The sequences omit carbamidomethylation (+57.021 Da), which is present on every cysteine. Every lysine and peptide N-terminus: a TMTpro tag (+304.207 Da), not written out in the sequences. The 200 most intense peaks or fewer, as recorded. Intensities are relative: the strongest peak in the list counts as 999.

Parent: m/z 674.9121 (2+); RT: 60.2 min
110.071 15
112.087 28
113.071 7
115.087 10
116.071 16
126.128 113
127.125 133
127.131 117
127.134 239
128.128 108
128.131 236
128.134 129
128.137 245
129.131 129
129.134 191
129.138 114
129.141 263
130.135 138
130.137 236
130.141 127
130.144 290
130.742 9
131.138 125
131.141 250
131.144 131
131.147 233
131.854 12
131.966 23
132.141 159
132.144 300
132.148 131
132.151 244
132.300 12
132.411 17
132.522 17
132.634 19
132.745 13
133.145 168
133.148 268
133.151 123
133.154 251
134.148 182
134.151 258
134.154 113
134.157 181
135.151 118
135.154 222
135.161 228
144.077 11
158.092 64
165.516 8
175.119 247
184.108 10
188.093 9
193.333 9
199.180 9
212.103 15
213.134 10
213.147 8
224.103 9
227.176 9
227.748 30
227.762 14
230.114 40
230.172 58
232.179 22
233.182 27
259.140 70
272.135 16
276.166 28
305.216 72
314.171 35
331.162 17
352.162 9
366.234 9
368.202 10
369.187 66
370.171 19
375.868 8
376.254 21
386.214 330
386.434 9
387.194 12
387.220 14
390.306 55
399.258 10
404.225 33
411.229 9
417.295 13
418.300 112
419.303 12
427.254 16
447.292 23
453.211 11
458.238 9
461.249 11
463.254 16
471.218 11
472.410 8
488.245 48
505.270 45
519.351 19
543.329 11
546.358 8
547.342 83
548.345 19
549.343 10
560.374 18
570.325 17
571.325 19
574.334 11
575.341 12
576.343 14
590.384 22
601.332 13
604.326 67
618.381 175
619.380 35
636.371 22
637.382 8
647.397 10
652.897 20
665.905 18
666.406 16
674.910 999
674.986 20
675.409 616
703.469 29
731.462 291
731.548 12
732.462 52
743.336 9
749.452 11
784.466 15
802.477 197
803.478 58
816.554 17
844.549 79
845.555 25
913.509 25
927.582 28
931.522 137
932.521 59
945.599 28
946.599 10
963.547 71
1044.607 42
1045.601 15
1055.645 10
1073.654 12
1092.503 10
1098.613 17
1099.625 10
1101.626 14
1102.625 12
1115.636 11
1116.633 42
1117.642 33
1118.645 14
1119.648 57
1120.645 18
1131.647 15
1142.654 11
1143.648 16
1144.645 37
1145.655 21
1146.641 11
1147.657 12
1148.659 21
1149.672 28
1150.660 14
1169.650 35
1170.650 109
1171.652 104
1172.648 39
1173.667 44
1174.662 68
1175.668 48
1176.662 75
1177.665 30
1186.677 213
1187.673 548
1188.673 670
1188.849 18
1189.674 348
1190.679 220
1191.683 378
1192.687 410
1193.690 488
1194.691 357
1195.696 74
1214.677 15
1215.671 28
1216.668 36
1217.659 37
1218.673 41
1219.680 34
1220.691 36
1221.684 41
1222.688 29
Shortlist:
* LEALITQTR (prob. 99%)
Mods: only the fixed ones; Chemical formula: C53[13C]7H106N14[15N]2O18; Calculated mass: 1347.8047 Da; Precursor neutral mass: 1347.810 Da; Order not shown by the fragments: none
Assigned peaks: 175.119 is y1, 276.166 is y2, 404.225 is y3, 505.270 is y4, 802.477 is y7, 931.522 is y8, 418.300 is b1, 547.342 is b2, 618.381 is b3, 731.462 is b4, 844.549 is b5, 945.599 is b6, 1073.654 is b7, 158.092 is y1-NH3, 259.140 is y2-NH3, 386.214 is y3-H2O, 387.194 is y3-NH3, 488.245 is y4-NH3, 601.332 is y5-NH3, 784.466 is y7-H2O, 913.509 is y8-H2O, 927.582 is b6-H2O, 1055.645 is b7-H2O, 390.306 is a1, 519.351 is a2, 590.384 is a3, 703.469 is a4, 816.554 is a5, 665.905 is p-H2O^2, 674.910 is p^2, 314.171 is int. EAL, 331.162 is int. TQT, 399.258 is int. ALIT, 427.254 is int. EALI, 112.087 is immonium R-NH3, 305.216 is whole tag, 126.128 is reporter, 127.125 is reporter, 127.131 is reporter, 127.134 is reporter, 128.128 is reporter, 128.131 is reporter, 128.134 is reporter, 128.137 is reporter, 129.131 is reporter, 129.134 is reporter, 129.138 is reporter, 129.141 is reporter, 130.135 is reporter, 130.137 is reporter, 130.141 is reporter, 130.144 is reporter, 131.138 is reporter, 131.141 is reporter, 131.144 is reporter, 131.147 is reporter, 132.141 is reporter, 132.144 is reporter, 132.148 is reporter, 132.151 is reporter, 133.145 is reporter, 133.148 is reporter, 133.151 is reporter, 133.154 is reporter, 134.148 is reporter, 134.151 is reporter, 134.154 is reporter, 134.157 is reporter, 135.151 is reporter, 135.154 is reporter, 135.161 is reporter, 387.220 is y3-H2O+i, 419.303 is b1+i, 548.345 is b2+i, 549.343 is b2+2i, 619.380 is b3+i, 666.406 is p-H2O^2+i, 675.409 is p^2+i, 732.462 is b4+i, 803.478 is y7+i, 845.555 is b5+i, 932.521 is y8+i, 946.599 is b6+i

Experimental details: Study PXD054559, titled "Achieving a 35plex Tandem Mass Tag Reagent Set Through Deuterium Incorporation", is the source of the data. Sampled organism(s): Homo sapiens. Recorded for this sample: material: cells. The digestion used trypsin. Fragmentation mode: HCD.